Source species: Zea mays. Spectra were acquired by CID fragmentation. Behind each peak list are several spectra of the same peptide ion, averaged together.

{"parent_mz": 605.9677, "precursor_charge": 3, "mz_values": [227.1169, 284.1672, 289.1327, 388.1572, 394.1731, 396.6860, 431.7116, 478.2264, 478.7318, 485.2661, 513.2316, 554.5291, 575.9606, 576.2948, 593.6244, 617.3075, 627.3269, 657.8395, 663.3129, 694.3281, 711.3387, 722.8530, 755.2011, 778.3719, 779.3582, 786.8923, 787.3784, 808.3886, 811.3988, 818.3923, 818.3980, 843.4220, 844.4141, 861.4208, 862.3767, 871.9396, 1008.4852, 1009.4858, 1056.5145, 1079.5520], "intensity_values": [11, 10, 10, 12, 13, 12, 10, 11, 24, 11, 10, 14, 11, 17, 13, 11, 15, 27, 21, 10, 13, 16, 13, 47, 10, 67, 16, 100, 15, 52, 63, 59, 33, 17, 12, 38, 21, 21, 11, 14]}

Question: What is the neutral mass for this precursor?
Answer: Mass (neutral) 1814.881 Da, computed as (m/z − 1.00728) × 3.

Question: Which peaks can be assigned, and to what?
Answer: y5+ 711.3387, y6+ +P 808.3886, y7++ +F 478.2264, y8+ +T 1056.5145, y13++ 844.4141, b5+ 663.3129, b7+ +PT 861.4208, b8+ +F 1008.4852, b10++ +PQ 617.3075, y2-H2O+ 289.1327, y5-NH3+ 694.3281, b7-H2O+ 843.4220, int(SNW) 388.1572, b8+ 13C 1009.4858

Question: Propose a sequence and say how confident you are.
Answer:
#1 KFSNWPTFPQLYC[+57.0215]K (0.99)

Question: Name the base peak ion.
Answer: At m/z 808.3886 the ion is y6+, which denotes the last 6 residues (PQLYCK), charge 1+.

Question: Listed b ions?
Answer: b5, b7, b8 and b10.

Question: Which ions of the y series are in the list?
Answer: y5, y6, y7, y8 and y13.

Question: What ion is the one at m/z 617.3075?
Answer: The ion at m/z 617.3075 is b10++, corresponding to the first 10 residues (KFSNWPTFPQ), charge 2+.